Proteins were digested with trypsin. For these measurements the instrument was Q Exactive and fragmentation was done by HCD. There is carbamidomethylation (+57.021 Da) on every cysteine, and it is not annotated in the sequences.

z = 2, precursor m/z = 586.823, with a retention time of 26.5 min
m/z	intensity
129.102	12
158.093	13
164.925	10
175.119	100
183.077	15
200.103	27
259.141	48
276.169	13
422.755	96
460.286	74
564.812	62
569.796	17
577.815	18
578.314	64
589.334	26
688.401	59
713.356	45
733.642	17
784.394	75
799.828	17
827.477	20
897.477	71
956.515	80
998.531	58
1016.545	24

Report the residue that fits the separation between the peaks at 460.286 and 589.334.
Between the peaks lies a gap of 129.048, matching glutamate (E), for which the residue mass is 129.043.

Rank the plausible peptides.
AQERVEAITR
Match confidence: 0.99
Runners-up: none

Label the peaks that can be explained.
y1-17 158.093
y1 175.119
b2-17 183.077
b2 200.103
y2-17 259.141
y2 276.169
y7(2+) 422.755
y4 460.286
parent-18(2+) 577.815
parent-17(2+) 578.314
y5 589.334
y6 688.401
b6 713.356
b7 784.394
y7-17 827.477
b8 897.477
y8-17 956.515
b9 998.531

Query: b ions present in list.
b2, b6, b7, b8 and b9.